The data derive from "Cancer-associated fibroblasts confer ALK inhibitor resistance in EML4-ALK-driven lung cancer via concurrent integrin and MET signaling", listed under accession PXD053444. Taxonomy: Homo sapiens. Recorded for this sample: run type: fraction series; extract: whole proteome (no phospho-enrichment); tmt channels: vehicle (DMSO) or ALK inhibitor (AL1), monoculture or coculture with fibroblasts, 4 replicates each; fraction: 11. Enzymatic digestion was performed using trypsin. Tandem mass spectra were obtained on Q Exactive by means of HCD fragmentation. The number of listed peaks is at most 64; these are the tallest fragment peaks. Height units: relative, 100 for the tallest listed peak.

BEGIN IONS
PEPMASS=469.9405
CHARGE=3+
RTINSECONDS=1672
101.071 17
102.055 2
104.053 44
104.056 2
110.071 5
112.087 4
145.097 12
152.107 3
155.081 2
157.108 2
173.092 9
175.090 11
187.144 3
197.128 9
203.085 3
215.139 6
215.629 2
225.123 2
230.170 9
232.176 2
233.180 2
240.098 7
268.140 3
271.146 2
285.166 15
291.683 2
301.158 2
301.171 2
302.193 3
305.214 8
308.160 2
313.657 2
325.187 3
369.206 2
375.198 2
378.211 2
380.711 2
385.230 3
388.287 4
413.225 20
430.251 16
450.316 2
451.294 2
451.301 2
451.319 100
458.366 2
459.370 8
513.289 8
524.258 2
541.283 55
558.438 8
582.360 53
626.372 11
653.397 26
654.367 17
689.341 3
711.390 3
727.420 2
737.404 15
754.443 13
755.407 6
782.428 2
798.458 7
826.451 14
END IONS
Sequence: RQQQLTAMK[TMTpro] (high)
Calculated mass: 1406.7989 Da
Matched intensity: 83%
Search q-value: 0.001
Measured neutral mass: 1406.800 Da
Residues the ladder does not order: R1-Q2
Fragment matches: imm. Q (101.07); imm. M (104.05); imm. R-NH3 (112.09); int(TA-CO) (145.10); int(TA-H2O) (155.08); int(TA) (173.09); int(AM-CO) (175.09); int(LT-CO) (187.14); int(LT-H2O) (197.13); int(AM) (203.09); int(LT) (215.14); b2-NH3 (268.14); b4 2+ (271.15); b2 (285.17); y2 2+ (291.68); cleaved tag (305.21); b6-H2O 2+ (369.21); b6 2+ (378.21); a3 (385.23); b3 (413.23); y1 (451.32); a4 (513.29); b4-NH3 (524.26); b4 (541.28); y2 (582.36); a5 (626.37); y3 (653.40); b5 (654.37); a6 (727.42); b6-H2O (737.40); y4 (754.44); b6 (755.41); a7 (798.46); b7 (826.45)